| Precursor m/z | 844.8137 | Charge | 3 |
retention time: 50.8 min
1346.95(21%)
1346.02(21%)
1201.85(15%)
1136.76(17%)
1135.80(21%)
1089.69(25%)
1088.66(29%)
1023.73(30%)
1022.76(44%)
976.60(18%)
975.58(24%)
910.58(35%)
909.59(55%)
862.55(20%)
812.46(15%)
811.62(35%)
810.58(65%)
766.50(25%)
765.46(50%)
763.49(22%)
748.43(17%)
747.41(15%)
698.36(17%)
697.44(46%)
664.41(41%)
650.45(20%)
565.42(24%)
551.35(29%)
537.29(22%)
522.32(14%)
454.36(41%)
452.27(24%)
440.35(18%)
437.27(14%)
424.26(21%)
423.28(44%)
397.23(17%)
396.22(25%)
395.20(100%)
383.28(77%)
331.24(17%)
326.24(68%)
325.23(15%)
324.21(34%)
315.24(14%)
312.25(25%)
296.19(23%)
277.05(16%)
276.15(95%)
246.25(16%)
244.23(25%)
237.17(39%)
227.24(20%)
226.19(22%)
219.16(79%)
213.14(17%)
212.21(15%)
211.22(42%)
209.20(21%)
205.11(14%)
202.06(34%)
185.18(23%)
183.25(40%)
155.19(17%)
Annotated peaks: 219.16 b2; 246.25 y2; 276.15 b3; 383.28 y3; 395.20 a4; 423.28 b4; 697.44 y6; 698.36 y6 M+1; 748.43 b7; 763.49 b21+++; 810.58 y7; 811.62 y7 M+1; 909.59 y8; 910.58 y8 M+1; 1022.76 y9; 1023.73 y9 M+1; 1135.80 y10; 1136.76 y10 M+1; 1346.02 y12; 1346.95 y12 M+1
Hits: {"AM(ox)GFPLDKPVDPLLLVLSNIHVK": 0.99}
Modified residues: oxidation on M2
Chemical formula: C118H194N28O31S
Calculated mass: 2531.4186 Da
Explained intensity: 44%
Bond coverage: 12 of 22
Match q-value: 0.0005
Protein match: Hexamerin 70b (Hex70b, Q6J4Q1)
Protein positions: 645-667
Residues whose order the peaks leave open: A1-M2, P5-D7, K8-D11, P12-L13, S18-I20, V22-K23

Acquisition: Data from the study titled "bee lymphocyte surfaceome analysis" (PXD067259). Derived from Apis mellifera. Experimental condition: material: hemocytes; extract: cell-surface tryptic shaving peptides. Proteolysis was carried out with trypsin. Spectra were recorded on Orbitrap Exploris 240 using HCD fragmentation. Fragment tolerance: 0.5 m/z.